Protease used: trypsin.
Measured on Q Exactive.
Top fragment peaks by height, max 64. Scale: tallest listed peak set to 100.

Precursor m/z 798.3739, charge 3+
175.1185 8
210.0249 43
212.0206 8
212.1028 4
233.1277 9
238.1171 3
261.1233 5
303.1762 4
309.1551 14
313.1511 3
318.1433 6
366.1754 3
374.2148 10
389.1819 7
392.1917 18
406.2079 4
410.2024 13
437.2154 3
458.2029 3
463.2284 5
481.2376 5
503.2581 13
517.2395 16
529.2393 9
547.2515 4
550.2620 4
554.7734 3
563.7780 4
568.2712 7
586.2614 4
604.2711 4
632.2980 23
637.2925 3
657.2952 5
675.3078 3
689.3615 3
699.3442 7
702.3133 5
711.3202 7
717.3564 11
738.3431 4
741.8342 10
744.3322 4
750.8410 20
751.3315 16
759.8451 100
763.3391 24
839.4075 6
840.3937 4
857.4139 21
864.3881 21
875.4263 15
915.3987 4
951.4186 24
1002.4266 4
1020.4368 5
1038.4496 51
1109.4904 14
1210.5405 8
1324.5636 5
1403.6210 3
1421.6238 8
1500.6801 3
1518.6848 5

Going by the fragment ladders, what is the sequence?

The precursor at m/z 798.3739 with charge 3+ has a neutral mass of 2392.100 Da.

In the y series, reading runs from the C-terminus and begins at water plus a proton (19.018):
y1 175.1185: +156.1007 = R
y2 303.1762: +128.0577 = Q
y3 374.2148: +71.0386 = A
y4 503.2581: +129.0433 = E
y5 632.2980: +129.0399 = E
y6 763.3391: +131.0411 = M
y7 864.3881: +101.0490 = T
y8 951.4186: +87.0305 = S
y9 1038.4496: +87.0310 = S
y10 1109.4904: +71.0408 = A
y11 1210.5405: +101.0501 = T
y12 1324.5636: +114.0231 = N
y13 1421.6238: +97.0602 = P
y14 1518.6848: +97.0610 = P
The whole peptide (MH+) lies 874.42 above the last y ion, matching a gap (residues unknown)

b ions: N-terminus first, starting mass one proton (1.007):
b? 547.2515: +546.2442 = a gap (residues unknown)
b? 675.3078: +128.0563 = Q
b? 875.4263: +200.1185 = tentatively L/I + S, or T + V, order unknown

So far the sequence reads <546.2442>Q<200.1185>PPNTASSTMEEAQR, with masses in place of the unread parts.

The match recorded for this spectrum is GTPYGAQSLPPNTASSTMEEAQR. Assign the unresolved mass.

GTPYGA accounts for the 546.2442 gap (calc. 546.244).
SL accounts for the 200.1185 gap (calc. 200.116).
Its calculated mass is 2392.097 Da, and the precursor gives 2392.100.

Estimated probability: 0.99
What each peak is: y1 (175.1185) | y2 (303.1762) | y3 (374.2148) | y4 (503.2581) | y5 (632.2980) | y6 (763.3391) | y7 (864.3881) | y8 (951.4186) | y9 (1038.4496) | y10 (1109.4904) | y11 (1210.5405) | y12 (1324.5636) | y13 (1421.6238) | y13²⁺ (711.3202) | y14 (1518.6848) | y14²⁺ (759.8451) | b6 (547.2515) | b7 (675.3078) | b9 (875.4263) | y9-H2O (1020.4368) | y13-H2O (1403.6210) | y13-H2O²⁺ (702.3133) | y14-H2O (1500.6801) | y14-H2O²⁺ (750.8410) | y14-NH3²⁺ (751.3315) | b3-H2O (238.1171) | b5-H2O (458.2029) | b6-H2O (529.2393) | b7-H2O (657.2952) | b8-H2O (744.3322) | b9-H2O (857.4139) | int PN (212.1028) | int PY-CO (233.1277) | int PY (261.1233) | int PPN (309.1551) | int PNT (313.1511) | int PYG (318.1433) | int PYGA (389.1819) | int PPNT (410.2024) | int PPNTA (481.2376) | int PYGAQ (517.2395) | int PPNTAS (568.2712) | int PYGAQS (604.2711)